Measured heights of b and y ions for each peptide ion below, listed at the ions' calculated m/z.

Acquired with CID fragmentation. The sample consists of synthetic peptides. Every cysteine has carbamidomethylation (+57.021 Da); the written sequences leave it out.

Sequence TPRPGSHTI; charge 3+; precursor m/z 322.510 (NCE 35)
- 132.102 / 1 "y1"
- 178.108 / 1 "b3^2+"
- 199.108 / 1 "b2"
- 226.634 / 1 "b4^2+"
- 229.124 / 1 "y4^2+"
- 233.150 / 4 "y2"
- 255.145 / 1 "b5^2+"
- 257.635 / 1 "y5^2+"
- 298.661 / 1 "b6^2+"
- 306.161 / 1 "y6^2+"
- 355.209 / 1 "b3"
- 367.191 / 6 "b7^2+"
- 370.208 / 1 "y3"
- 384.212 / 6 "y7^2+"
- 417.714 / 15 "b8^2+"
- 432.738 / 100 "y8^2+"
- 452.262 / 1 "b4"
- 457.241 / 1 "y4"
- 509.283 / 1 "b5"
- 514.262 / 1 "y5"
- 596.315 / 1 "b6"
- 611.315 / 1 "y6"
- 733.374 / 1 "b7"

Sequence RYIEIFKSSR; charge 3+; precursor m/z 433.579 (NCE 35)
- 175.095 / 7 "y3^2+"
- 175.119 / 7 "y1"
- 217.132 / 1 "b3^2+"
- 239.143 / 10 "y4^2+"
- 262.151 / 6 "y2"
- 281.653 / 2 "b4^2+"
- 312.677 / 31 "y5^2+"
- 320.172 / 4 "b2"
- 338.195 / 1 "b5^2+"
- 349.183 / 100 "y3"
- 369.219 / 69 "y6^2+"
- 433.740 / 1 "y7^2+"
- 475.777 / 1 "b7^2+"
- 477.278 / 85 "y4"
- 490.282 / 2 "y8^2+"
- 519.293 / 2 "b8^2+"
- 562.298 / 92 "b4"
- 571.814 / 10 "y9^2+"
- 624.346 / 40 "y5"
- 675.382 / 60 "b5"
- 737.430 / 4 "y6"
- 822.451 / 28 "b6"
- 866.473 / 1 "y7"
- 950.546 / 1 "b7"
- 979.557 / 1 "y8"
- 1142.620 / 1 "y9"

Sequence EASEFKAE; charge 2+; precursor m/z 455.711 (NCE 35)
- 148.060 / 13 "y1"
- 201.087 / 6 "b2"
- 219.098 / 12 "y2"
- 288.119 / 2 "b3"
- 312.155 / 1 "y5^2+"
- 347.193 / 100 "y3"
- 355.671 / 33 "y6^2+"
- 382.185 / 6 "b7^2+"
- 391.190 / 2 "y7^2+"
- 417.162 / 3 "b4"
- 494.261 / 93 "y4"
- 564.230 / 1 "b5"
- 623.304 / 14 "y5"
- 692.325 / 2 "b6"
- 710.336 / 20 "y6"
- 763.362 / 4 "b7"
- 781.373 / 1 "y7"